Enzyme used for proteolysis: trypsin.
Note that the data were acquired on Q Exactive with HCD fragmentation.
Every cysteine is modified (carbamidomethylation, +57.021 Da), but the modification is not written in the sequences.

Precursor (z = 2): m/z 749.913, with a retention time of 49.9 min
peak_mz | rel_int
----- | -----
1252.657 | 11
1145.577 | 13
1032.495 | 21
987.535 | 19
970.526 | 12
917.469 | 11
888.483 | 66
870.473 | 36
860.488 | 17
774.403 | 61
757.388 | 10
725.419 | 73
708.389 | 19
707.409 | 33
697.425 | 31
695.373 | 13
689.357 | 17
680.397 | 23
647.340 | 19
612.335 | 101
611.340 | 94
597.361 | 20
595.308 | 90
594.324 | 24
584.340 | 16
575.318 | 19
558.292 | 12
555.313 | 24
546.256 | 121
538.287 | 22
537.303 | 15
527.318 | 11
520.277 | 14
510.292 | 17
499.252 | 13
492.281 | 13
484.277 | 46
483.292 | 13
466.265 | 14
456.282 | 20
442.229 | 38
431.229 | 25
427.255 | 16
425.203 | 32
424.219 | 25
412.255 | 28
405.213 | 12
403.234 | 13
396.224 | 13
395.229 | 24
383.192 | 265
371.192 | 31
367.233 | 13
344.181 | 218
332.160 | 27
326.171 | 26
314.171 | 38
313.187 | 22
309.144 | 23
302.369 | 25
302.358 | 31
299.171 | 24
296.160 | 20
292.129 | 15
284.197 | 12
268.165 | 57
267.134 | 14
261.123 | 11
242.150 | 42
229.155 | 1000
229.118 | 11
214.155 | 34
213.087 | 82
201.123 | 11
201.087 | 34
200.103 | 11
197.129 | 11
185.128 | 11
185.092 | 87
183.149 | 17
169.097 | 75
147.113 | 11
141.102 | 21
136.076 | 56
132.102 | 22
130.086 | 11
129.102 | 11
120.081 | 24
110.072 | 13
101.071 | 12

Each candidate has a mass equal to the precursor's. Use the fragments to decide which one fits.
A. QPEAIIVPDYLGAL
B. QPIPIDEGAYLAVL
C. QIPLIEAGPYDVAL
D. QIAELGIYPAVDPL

Best fit: D

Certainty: 0.99
Annotated peaks: 132.102: y1, 229.155: y2, 344.181: y3, 611.340: y6, 774.403: y7, 242.150: b2, 313.187: b3, 442.229: b4, 555.313: b5, 612.335: b6, 725.419: b7, 888.483: b8, 326.171: y3-H2O, 296.160: b3-NH3, 424.219: b4-H2O, 425.203: b4-NH3, 537.303: b5-H2O, 538.287: b5-NH3, 594.324: b6-H2O, 595.308: b6-NH3, 707.409: b7-H2O, 708.389: b7-NH3, 870.473: b8-H2O, 1252.657: b12-H2O, 101.071: a1, 214.155: a2, 527.318: a5, 584.340: a6, 697.425: a7, 860.488: a8, 141.102: int. PA-CO, 169.097: int. PA, 185.092: int. DP-CO, 185.128: int. IA, 201.087: int. AE, 213.087: int. DP, 261.123: int. YP, 268.165: int. PAV, 284.197: int. LGI, 314.171: int. IAE, 332.160: int. YPA, 371.192: int. AELG, 383.192: int. PAVD, 427.255: int. IAEL, 431.229: int. GIYP, 136.076: imm. Y